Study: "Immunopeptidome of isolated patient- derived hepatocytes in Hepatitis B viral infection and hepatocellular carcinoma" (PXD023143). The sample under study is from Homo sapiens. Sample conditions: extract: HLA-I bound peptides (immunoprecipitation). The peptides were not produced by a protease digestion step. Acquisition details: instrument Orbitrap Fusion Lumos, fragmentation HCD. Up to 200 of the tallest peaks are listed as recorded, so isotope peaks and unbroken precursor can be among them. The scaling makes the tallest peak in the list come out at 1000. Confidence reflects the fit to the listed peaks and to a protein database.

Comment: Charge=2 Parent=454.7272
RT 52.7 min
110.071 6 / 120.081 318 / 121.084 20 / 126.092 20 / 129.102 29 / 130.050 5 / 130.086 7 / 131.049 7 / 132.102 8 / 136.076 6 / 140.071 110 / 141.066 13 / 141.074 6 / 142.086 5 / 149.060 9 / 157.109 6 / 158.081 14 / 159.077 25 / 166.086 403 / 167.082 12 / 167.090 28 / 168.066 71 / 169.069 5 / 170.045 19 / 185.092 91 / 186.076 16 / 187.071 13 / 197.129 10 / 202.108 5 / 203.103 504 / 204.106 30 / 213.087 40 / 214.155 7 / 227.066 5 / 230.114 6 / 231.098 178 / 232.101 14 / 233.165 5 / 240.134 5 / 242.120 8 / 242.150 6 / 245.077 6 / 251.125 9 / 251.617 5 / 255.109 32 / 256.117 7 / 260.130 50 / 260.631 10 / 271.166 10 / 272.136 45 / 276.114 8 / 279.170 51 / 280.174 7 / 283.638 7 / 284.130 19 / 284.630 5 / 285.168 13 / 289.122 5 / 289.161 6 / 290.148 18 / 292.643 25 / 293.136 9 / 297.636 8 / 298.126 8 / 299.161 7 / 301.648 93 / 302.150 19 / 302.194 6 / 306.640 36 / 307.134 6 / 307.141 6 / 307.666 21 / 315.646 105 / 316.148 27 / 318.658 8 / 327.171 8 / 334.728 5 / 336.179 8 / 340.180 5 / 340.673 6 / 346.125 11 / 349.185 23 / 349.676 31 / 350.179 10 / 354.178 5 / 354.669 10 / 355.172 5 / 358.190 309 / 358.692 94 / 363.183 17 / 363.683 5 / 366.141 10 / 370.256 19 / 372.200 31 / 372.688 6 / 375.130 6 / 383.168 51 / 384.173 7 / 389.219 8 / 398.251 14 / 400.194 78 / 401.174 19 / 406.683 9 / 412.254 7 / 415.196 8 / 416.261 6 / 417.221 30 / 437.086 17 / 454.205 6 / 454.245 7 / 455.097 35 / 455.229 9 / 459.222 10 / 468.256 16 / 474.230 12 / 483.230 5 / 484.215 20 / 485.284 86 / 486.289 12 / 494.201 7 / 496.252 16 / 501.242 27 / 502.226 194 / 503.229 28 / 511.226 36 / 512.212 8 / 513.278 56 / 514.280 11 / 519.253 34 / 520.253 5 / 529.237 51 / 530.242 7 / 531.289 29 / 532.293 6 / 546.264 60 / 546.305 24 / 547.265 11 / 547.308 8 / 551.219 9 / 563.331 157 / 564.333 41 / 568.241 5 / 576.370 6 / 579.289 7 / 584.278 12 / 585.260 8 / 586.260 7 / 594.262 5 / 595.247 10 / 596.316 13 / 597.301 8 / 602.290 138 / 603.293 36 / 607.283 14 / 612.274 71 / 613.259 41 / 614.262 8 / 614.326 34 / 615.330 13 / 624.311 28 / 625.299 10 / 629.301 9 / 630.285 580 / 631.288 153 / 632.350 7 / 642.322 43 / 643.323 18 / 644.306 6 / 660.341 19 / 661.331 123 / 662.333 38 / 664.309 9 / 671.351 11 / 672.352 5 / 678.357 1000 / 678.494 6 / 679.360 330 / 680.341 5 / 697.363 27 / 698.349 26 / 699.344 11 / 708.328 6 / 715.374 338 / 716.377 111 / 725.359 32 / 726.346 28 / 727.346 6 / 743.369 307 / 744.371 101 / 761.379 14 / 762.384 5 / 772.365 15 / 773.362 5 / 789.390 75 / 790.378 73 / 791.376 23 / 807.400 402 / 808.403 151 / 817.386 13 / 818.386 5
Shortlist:
  TEDRQLF	90%
Calculated monoisotopic mass: 907.4399 Da; Matched intensity: 73%; Bond coverage: 6 of 6; Order not shown by the fragments: none
Assignments:
| m/z | ion |
|---|---|
| 120.081 | imm. F |
| 121.084 | imm. F iso1 |
| 166.086 | y(1) |
| 167.090 | y(1) iso1 |
| 203.103 | a(2) |
| 204.106 | a(2) iso1 |
| 213.087 | b(2)-H2O |
| 214.155 | int. QL-CO |
| 227.066 | int. ED-H2O |
| 231.098 | b(2) |
| 232.101 | b(2) iso1 |
| 242.150 | int. QL |
| 245.077 | int. ED |
| 251.617 | b(4)^2 |
| 272.136 | int. DR |
| 279.170 | y(2) |
| 280.174 | y(2) iso1 |
| 285.168 | int. RQ |
| 306.640 | b(5)-H2O^2 |
| 307.134 | b(5)-NH3^2 |
| 307.141 | b(5)-H2O^2 iso1 |
| 315.646 | b(5)^2 |
| 316.148 | b(5)^2 iso1 |
| 346.125 | b(3) |
| 363.183 | b(6)-H2O^2 |
| 363.683 | b(6)-H2O^2 iso1 |
| 389.219 | y(3)-H2O |
| 398.251 | int. RQL |
| 400.194 | int. DRQ |
| 474.230 | a(4) |
| 484.215 | b(4)-H2O |
| 502.226 | b(4) |
| 503.229 | b(4) iso1 |
| 513.278 | int. DRQL |
| 514.280 | int. DRQL iso1 |
| 529.237 | int. EDRQ |
| 530.242 | int. EDRQ iso1 |
| 546.305 | y(4)-NH3 |
| 547.308 | y(4)-NH3 iso1 |
| 563.331 | y(4) |
| 564.333 | y(4) iso1 |
| 602.290 | a(5) |
| 603.293 | a(5) iso1 |
| 612.274 | b(5)-H2O |
| 613.259 | b(5)-NH3 |
| 614.262 | b(5)-NH3 iso1 |
| 630.285 | b(5) |
| 631.288 | b(5) iso1 |
| 660.341 | y(5)-H2O |
| 661.331 | y(5)-NH3 |
| 662.333 | y(5)-NH3 iso1 |
| 678.357 | y(5) |
| 679.360 | y(5) iso1 |
| 715.374 | a(6) |
| 716.377 | a(6) iso1 |
| 725.359 | b(6)-H2O |
| 726.346 | b(6)-NH3 |
| 727.346 | b(6)-NH3 iso1 |
| 743.369 | b(6) |
| 744.371 | b(6) iso1 |
| 789.390 | y(6)-H2O |
| 790.378 | y(6)-NH3 |
| 791.376 | y(6)-NH3 iso1 |
| 807.400 | y(6) |
| 808.403 | y(6) iso1 |